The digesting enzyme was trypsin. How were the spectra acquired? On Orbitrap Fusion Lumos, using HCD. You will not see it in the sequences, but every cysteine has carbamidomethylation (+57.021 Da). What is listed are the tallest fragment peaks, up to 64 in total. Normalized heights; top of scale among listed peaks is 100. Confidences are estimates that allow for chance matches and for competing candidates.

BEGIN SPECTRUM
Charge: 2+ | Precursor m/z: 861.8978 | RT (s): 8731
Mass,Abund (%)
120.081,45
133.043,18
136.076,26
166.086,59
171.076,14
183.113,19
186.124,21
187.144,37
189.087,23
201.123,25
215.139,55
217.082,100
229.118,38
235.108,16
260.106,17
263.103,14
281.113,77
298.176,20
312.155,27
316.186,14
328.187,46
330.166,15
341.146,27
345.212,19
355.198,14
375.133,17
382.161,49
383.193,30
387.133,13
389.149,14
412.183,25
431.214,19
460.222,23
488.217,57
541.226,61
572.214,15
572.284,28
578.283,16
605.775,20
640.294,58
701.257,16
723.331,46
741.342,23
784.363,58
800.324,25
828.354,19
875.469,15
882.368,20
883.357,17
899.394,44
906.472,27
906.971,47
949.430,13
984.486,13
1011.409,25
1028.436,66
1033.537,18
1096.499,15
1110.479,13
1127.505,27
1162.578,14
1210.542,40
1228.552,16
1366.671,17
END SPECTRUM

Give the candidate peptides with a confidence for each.
IDVCPENAEVTLTDF (confident, 99%)

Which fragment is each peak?
| m/z | ion |
|---|---|
| 281.113 | y2 |
| 1028.436 | b9 |
| 541.226 | int(PENAE) |
| 166.086 | y1 |
| 640.294 | int(PENAEV) |
| 488.217 | b4 |
| 382.161 | y3 |
| 328.187 | b3 |
| 120.081 | imm(F) |
| 899.394 | b8 |
| 1210.542 | b11-H2O |
| 229.118 | b2 |
| 312.155 | int(EVT-H2O) |
| 1127.505 | b10 |
| 341.146 | int(PEN) |
| 412.183 | int(PENA) |
| 1011.409 | b9-NH3 |
| 201.123 | a2 |
| 460.222 | a4 |
| 882.368 | b8-NH3 |
| 298.176 | int(TLT-H2O) |
| 431.214 | int(TLTD) |
| 828.354 | b7 |
| 133.043 | imm(C(cam)) |
| 375.133 | int(DVC) |
| 578.283 | y5-H2O |
| 1228.552 | b11 |
| 330.166 | int(EVT) |
| 263.103 | y2-H2O |
| 316.186 | int(TLT) |
| 1110.479 | b10-NH3 |
| 387.133 | int(CPE) |

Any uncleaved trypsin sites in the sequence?
The peptide contains none.

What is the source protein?
Cartilage oligomeric matrix protein (COMP, P49747), residues 517 to 531; number of other genes with the same peptide: 1.

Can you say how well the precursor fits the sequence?
Against the calculated m/z of 861.8982, the error is -0.4 ppm.